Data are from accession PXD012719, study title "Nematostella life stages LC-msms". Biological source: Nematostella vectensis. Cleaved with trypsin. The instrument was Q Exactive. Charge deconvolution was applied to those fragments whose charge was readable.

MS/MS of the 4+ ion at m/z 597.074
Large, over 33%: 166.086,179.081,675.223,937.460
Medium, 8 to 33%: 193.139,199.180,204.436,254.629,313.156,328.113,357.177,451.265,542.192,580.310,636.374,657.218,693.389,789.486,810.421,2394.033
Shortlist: {"KAPPLEMLLDQLVEDLELYR": "90%"}
Mods: none
Intensity explained: 35%
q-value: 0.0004
Protein's organism: Nematostella vectensis
Labelled peaks:
357.177 LDQ internal
451.265 y3
580.310 y4
636.374 b6
693.389 y5
937.460 y7